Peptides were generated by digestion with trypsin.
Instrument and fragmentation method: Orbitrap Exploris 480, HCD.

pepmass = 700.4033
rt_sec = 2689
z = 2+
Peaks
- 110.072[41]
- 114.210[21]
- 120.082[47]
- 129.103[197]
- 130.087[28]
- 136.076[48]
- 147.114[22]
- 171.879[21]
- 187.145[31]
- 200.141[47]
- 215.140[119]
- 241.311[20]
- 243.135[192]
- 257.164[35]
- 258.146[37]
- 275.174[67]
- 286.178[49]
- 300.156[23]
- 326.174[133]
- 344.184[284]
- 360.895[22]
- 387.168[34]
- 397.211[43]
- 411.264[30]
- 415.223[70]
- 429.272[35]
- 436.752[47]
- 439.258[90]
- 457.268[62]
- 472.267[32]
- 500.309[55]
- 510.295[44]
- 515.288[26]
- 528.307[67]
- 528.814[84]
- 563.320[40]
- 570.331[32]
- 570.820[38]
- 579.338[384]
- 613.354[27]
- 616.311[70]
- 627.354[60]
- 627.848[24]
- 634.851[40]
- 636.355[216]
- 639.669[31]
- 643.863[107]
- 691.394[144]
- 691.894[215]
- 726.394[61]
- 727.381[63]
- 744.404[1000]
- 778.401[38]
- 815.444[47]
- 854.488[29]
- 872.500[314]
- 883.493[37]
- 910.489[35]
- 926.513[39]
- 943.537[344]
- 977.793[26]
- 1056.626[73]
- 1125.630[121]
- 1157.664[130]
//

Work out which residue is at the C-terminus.
K = lysine.

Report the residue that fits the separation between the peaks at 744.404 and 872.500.
Difference 128.096, in line with lysine (K) (residue mass 128.095).

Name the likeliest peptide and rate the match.
LETLAKPTRDQK
Probability: 99%
Other possibilities: none in contention

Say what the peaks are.
y1 147.11
y2 275.17
y6 744.40
y7 872.50
y7^2 436.75
y8 943.54
y8^2 472.27
y9 1056.63
y9^2 528.81
y10 1157.66
y10^2 579.34
y11^2 643.86
b2 243.14
b3 344.18
b4 457.27
b5 528.31
b10 1125.63
b10^2 563.32
b11^2 627.35
y1-18 129.10
y1-17 130.09
y2-18 257.16
y2-17 258.15
y6-18 726.39
y6-17 727.38
y8-17 926.51
y10-18^2 570.33
y10-17^2 570.82
y11-18^2 634.85
b3-18 326.17
b4-18 439.26
b5-18 510.30
a2 215.14
a4 429.27
a5 500.31
p-18^2 691.39
p-17^2 691.89
int(AK) 200.14
int(TLA) 286.18
int(ETLA) 415.22